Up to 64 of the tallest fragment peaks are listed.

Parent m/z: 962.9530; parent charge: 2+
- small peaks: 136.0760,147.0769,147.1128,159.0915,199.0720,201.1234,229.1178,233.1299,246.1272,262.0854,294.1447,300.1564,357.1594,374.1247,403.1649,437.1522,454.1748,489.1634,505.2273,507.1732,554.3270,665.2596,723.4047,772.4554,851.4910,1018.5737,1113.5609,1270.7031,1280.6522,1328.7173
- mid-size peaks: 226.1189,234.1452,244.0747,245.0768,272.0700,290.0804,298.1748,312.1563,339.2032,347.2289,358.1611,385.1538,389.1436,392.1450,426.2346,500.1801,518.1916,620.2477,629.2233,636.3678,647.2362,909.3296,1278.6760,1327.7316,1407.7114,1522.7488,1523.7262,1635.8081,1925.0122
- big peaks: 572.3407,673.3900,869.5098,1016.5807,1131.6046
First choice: EC[Carbamidomethyl]LDEFDFPVTPQLSK (confident)
Modified residues: carbamidomethylation on C2
Molecular formula: C86H129N19O29S
Monoisotopic mass: 1923.8924 Da
Precursor error: -0.5 ppm
Intensity explained: 80%
Backbone bonds with an ion: 13 of 15
Protein: Transport protein USO1 (SMACR_09359, A0A8S8ZFR5)
Location: 719-734
Taxon: Sordaria macrospora
Neutral mass: 1923.891 Da
Stretches of unproven order: E1-C2, P12-Q13
Explained peaks:
147.1128,y1+
234.1452,y2+
347.2289,y3+
572.3407,y5+
673.3900,y6+
772.4554,y7+
869.5098,y8+
1016.5807,y9+
1131.6046,y10+
1278.6760,y11+
1407.7114,y12+
1522.7488,y13+
290.0804,b2+
403.1649,b3+
518.1916,b4+
647.2362,b5+
909.3296,b7+
554.3270,y5-H2O+
851.4910,y8-H2O+
272.0700,b2-H2O+
385.1538,b3-H2O+
500.1801,b4-H2O+
629.2233,b5-H2O+
262.0854,a2+
201.1234,internal VT
226.1189,internal PQ
229.1178,internal LD
245.0768,internal DE
298.1748,internal PVT
339.2032,internal PQL
358.1611,internal LDE
392.1450,internal DEF
426.2346,internal VTPQ
505.2273,internal LDEF
507.1732,internal DEFD
636.3678,internal PVTPQL

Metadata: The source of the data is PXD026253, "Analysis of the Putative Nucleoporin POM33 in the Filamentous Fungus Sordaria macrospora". Sample organism: Sordaria macrospora. Experimental condition: material: mycelium; medium: biomalt maize medium (BMM), liquid; time: 3 days growth; extract: anti-TagRFP-T pulldown, in-gel tryptic digest. The proteins were cleaved with trypsin. Data acquired on Q Exactive HF. Peaks come from MaxQuant's processed lists, in which most multiply charged fragments are given as 1+.